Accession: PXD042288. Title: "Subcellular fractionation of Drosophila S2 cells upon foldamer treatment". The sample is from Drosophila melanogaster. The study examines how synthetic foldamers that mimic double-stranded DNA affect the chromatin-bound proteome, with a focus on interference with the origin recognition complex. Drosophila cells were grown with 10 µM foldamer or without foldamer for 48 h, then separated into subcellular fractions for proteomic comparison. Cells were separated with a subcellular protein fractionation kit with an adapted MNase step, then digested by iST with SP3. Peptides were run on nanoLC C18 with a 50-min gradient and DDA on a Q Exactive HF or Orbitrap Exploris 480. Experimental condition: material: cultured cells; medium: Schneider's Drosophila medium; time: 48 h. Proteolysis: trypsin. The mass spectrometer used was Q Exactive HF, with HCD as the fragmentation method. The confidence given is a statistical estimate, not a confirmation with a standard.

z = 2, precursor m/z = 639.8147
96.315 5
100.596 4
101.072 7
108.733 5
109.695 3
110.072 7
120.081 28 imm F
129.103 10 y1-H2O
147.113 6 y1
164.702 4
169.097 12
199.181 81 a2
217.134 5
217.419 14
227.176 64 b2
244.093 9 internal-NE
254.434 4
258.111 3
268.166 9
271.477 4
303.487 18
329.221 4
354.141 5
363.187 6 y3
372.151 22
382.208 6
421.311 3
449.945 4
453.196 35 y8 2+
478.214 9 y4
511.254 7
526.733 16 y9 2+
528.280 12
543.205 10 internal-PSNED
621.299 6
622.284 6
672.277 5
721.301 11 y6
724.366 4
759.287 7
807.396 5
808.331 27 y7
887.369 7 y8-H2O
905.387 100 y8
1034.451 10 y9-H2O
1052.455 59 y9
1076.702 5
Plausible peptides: {"IIFPSNEDTDK": "almost certain, 99%"}
Calculated mass: 1277.6139 Da; Explained intensity: 70%; Bond coverage: 7 of 10; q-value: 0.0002; Organism: Drosophila melanogaster; Observed mass: 1277.615 Da; Residues whose order the peaks leave open: N6-E7, T9-D10